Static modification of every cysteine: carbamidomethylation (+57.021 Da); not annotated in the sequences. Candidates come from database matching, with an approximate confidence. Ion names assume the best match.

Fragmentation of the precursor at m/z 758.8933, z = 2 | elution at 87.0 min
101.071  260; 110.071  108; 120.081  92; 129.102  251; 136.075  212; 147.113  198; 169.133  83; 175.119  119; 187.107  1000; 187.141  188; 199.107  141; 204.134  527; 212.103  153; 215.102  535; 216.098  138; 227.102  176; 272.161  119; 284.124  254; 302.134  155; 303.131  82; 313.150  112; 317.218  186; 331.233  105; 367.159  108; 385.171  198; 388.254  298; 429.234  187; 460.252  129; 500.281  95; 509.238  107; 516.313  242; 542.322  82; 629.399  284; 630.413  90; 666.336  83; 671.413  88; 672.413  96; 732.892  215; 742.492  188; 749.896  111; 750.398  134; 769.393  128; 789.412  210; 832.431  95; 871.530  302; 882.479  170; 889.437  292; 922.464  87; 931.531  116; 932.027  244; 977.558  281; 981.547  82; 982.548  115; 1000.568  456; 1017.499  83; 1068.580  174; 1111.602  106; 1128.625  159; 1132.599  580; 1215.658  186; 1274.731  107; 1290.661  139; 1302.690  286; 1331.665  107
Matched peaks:
| m/z | ion |
|---|---|
| 147.11 | y1 |
| 204.13 | y2 |
| 317.22 | y3 |
| 388.25 | y4 |
| 516.31 | y5 |
| 629.40 | y6 |
| 871.53 | y8 |
| 1000.57 | y9 |
| 1128.63 | y10 |
| 1215.66 | y11 |
| 1302.69 | y12 |
| 215.10 | b2 |
| 302.13 | b3 |
| 129.10 | y1-H2O |
| 982.55 | y9-H2O |
| 1111.60 | y10-NH3 |
| 284.12 | b3-H2O |
| 187.11 | a2 |
| 749.90 | parent-H2O++ |
| 216.10 | internal SQ |
| 303.13 | internal SSQ |
| 101.07 | Imm-Q |
| 750.40 | parent-H2O++ iso1 |
Candidates, best first: {"DVSSQEELLQALGK": "99%"}
Chemical formula: C64H109N17O25; Theoretical neutral mass: 1515.7781 Da; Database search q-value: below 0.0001; Source protein: Arginine repressor (argR, A0A3E4IMF2); Residues: 19-32; Taxon: Bacteroides intestinalis; Neutral mass: 1515.772 Da; Residues the ladder does not order: D1-V2, E7-L8

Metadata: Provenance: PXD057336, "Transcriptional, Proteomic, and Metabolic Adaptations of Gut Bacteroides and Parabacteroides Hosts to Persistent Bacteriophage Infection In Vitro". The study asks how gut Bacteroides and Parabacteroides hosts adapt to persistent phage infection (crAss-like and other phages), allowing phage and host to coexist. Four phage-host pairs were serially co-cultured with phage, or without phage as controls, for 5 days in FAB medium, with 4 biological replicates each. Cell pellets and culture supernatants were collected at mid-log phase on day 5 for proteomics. The peptides result from digestion with trypsin. Data were collected with HCD fragmentation on Orbitrap Exploris 480.